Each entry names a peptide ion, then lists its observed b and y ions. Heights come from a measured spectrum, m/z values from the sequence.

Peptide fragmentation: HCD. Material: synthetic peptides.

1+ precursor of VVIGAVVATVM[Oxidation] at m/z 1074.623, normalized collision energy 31
166.05   17 y1
199.14   9 b2
265.12   16 y2
312.23   4 b3
366.17   9 y3
369.25   14 b4
437.21   9 y4
440.29   92 b5
536.27   9 y5
539.36   100 b6
638.42   31 b7
709.46   10 b8
810.51   3 b9

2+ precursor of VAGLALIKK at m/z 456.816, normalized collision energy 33
147.11   18 y1
171.11   52 b2
228.13   26 b3
275.21   34 y2
286.71   3 y5++
341.22   3 b4
343.25   5 y6++
371.76   11 y7++
388.29   17 y3
407.28   24 y8++
412.26   2 b5
501.38   16 y4
525.34   1 b6
572.41   43 y5
685.50   9 y6
742.52   100 y7
813.56   81 y8

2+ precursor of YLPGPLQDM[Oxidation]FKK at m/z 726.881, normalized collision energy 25
277.15   4 b2
511.77   2 y8++
540.28   1 y9++
588.81   100 y10++
645.35   2 y11++
1022.53   1 y8
1079.56   1 y9
1176.61   8 y10

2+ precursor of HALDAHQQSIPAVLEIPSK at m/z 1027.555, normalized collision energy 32
147.11   9 y1
209.10   11 b2
234.14   14 y2
322.19   2 b3
331.20   100 y3
437.21   12 b4
444.28   20 y4
494.73   5 b9++
508.25   9 b5
551.28   17 b10++
573.32   6 y5
599.80   4 b11++
635.32   25 b12++
645.31   12 b6
684.85   29 b13++
686.41   7 y6
741.40   16 b14++
773.37   10 b7
805.92   20 b15++
901.43   9 b8
923.51   2 y17++
953.57   16 y9
988.46   13 b9
1101.54   47 b10
1153.68   3 y11
1269.63   4 b12
1368.70   7 b13
1481.79   4 b14
1610.83   13 b15
1617.90   2 y15
1723.91   12 b16

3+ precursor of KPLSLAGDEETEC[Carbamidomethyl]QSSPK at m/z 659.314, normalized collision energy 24
147.11   16 y1
226.15   9 b2
244.17   61 y2
331.20   45 y3
353.66   8 y6++
391.72   7 b8++
418.23   23 y4
456.25   21 b9++
468.71   56 y8++
520.77   34 b10++
539.36   15 b5
546.29   33 y5
571.29   14 b11++
610.39   26 b6
635.81   15 b12++
667.41   11 b7
706.32   100 y6
715.83   9 b13++
779.86   9 b14++
782.44   26 b8
823.37   8 b15++
835.36   88 y7
911.48   58 b9
936.41   94 y8
1040.53   48 b10
1065.45   18 y9
1141.57   13 b11
1270.62   12 b12

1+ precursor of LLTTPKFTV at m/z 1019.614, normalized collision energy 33
219.13   3 y2
227.18   23 b2
328.22   9 b3
366.20   8 y3
429.27   3 b4
494.30   14 y4
591.35   100 y5
654.42   4 b6
692.40   10 y6
793.45   4 y7
801.49   22 b7
902.53   8 b8